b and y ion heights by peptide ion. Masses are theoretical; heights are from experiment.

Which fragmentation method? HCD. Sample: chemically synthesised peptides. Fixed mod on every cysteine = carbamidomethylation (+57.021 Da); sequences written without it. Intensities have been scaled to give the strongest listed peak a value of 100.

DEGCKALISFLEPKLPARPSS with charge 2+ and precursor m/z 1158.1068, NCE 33
<pre>
245.077 | 9 <b2>
302.098 | 7 <b3>
446.236 | 3 <y4>
462.129 | 19 <b4>
590.224 | 14 <b5>
614.326 | 65 <y6>
661.261 | 48 <b6>
727.410 | 14 <y7>
774.345 | 45 <b7>
863.499 | 5 <y16(2+)>
887.429 | 26 <b8>
927.546 | 8 <y17(2+)>
952.557 | 100 <y9>
1007.561 | 4 <y18(2+)>
1013.543 | 8 <b18(2+)>
1036.072 | 9 <y19(2+)>
1081.600 | 21 <y10>
1100.593 | 17 <y20(2+)>
1105.586 | 4 <b20(2+)>
1121.530 | 6 <b10>
1194.684 | 22 <y11>
1341.753 | 12 <y12>
1363.656 | 8 <b12>
1428.785 | 41 <y13>
1541.869 | 12 <y14>
</pre>

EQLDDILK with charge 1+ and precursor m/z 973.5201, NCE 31
<pre>
147.113 | 47 <y1>
258.108 | 83 <b2>
260.197 | 41 <y2>
371.193 | 31 <b3>
373.281 | 41 <y3>
486.219 | 13 <b4>
488.308 | 61 <y4>
601.246 | 100 <b5>
603.335 | 28 <y5>
714.330 | 56 <b6>
716.419 | 34 <y6>
</pre>

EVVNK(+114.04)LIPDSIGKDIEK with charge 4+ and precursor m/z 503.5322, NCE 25
<pre>
147.113 | 2 <y1>
229.118 | 2 <b2>
367.864 | 7 <y10(3+)>
389.239 | 2 <y3>
399.229 | 1 <b6(2+)>
445.253 | 3 <y8(2+)>
502.767 | 3 <y9(2+)>
503.287 | 17 <b13(3+)>
523.966 | 1 <y13(3+)>
551.293 | 100 <y10(2+)>
561.981 | 2 <y14(3+)>
595.004 | 4 <y15(3+)>
607.835 | 13 <y11(2+)>
664.377 | 3 <y12(2+)>
689.383 | 4 <y6>
690.380 | 1 <b12(2+)>
797.452 | 6 <b6>
889.499 | 3 <y8>
1004.526 | 2 <y9>
</pre>